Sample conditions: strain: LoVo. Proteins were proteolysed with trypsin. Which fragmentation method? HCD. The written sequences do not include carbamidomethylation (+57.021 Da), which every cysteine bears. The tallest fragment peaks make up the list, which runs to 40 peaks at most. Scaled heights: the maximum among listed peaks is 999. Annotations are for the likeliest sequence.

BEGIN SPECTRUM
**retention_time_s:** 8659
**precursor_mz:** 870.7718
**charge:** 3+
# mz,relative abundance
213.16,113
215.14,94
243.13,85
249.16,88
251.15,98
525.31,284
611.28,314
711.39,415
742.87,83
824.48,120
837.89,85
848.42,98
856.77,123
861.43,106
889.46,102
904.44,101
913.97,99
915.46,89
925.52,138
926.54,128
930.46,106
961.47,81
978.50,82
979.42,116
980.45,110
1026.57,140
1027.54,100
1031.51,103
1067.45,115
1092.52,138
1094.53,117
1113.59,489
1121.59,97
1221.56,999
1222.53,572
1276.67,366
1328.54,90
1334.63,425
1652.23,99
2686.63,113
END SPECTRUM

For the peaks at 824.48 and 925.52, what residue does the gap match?
Gap 101.04: threonine (T), residue mass 101.05.

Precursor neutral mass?
By the relation M = (m/z − 1.00728) × 3, M is 2609.294 Da.

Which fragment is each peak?
525.31: y4
711.39: y5
824.48: y6
925.52: y7
1026.57: y8
1113.59: y9
1276.67: y10
243.13: b2
904.44: b7
961.47: b8
1092.52: b9
1221.56: b10
611.28: b10²⁺
1334.63: b11
215.14: a2
251.15: internal-HL

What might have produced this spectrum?
IENYRVEGMEIYSTTLWHLQK (confidence 0.99)